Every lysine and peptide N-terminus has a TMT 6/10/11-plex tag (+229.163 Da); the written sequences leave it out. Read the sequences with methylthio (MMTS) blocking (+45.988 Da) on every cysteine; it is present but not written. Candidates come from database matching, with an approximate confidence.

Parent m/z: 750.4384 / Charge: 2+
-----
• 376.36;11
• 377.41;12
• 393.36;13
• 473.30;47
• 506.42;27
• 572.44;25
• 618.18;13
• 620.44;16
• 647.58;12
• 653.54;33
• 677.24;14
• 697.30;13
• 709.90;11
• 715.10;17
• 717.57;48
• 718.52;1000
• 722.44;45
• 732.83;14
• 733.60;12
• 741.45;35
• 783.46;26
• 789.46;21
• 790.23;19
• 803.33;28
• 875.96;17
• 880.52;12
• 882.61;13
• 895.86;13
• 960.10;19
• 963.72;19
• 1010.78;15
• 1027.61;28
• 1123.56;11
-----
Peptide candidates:
1. M[+15.9949]IQVYFPK, probability 0.90
Modifications: oxidation on M1 | Elemental formula: C66[13C]8H116N12[15N]2O16S | Monoisotopic mass: 1498.8624 Da | Error: -0.1 ppm | Intensity explained: 11% | Backbone bonds with an ion: 2 of 7 | From protein: Small ribosomal subunit protein mS22 (MRPS22, P82650) | Position in protein: 192-199 | Order not shown by the fragments: M1-V4, Y5-F6, P7-K8
Explained peaks:
y2	473.30
b4	717.57
parent-H2O 2+	741.45
y4	783.46
b6	1027.61

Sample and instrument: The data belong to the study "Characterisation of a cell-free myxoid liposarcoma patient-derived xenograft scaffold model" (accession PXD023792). Sampled organism(s): Homo sapiens. Decellularised scaffolds were homogenised, lysed in SDS/TEAB, reduced, alkylated (MMTS) and trypsin-digested by FASP, then TMT-labelled and analysed by LC-MS/MS on an Orbitrap Fusion. Experimental condition: material: decellularised tumour scaffold; clinical group: myxoid liposarcoma. The protein sample was treated with trypsin for digestion. For these measurements the instrument was Orbitrap Fusion and fragmentation was done by CID. Fragment m/z values are accurate only to about 0.5.